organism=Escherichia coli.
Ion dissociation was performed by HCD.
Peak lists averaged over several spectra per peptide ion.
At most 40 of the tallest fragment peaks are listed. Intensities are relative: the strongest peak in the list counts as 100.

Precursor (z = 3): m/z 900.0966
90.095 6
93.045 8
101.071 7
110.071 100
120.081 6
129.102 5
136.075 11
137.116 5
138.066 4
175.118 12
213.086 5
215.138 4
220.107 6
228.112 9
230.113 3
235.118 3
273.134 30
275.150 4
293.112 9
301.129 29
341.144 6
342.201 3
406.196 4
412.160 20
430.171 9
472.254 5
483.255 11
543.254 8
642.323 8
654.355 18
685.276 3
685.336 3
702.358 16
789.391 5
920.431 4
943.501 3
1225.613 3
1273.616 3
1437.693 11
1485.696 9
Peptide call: HYEIVFMVH[Carbamidomethyl]PDQSEQVPGMIER, likely, 75%; HYEIVFM[Carbamidomethyl]VHPDQSEQVPGMIER, unlikely, 15%
Marked peaks (best match): H immonium = 110.071 | a2 = 273.134 | b2 = 301.129 | b3-H2O = 412.160 | y6 = 702.358 | y1 = 175.118 | Y immonium = 136.075 | y13 = 1485.696 | internal-YE = 293.112 | b3 = 430.171 | b4 = 543.254 | b5 = 642.323 | Q immonium = 101.071 | F immonium = 120.081 | internal-PDQ = 341.144 | b6 = 789.391 | internal-PD = 213.086 | internal-YEI = 406.196 | b7 = 920.431 | y6-NH3 = 685.336 | internal-PDQSEQ = 685.276 | y11 = 1273.616 | internal-EIV = 342.201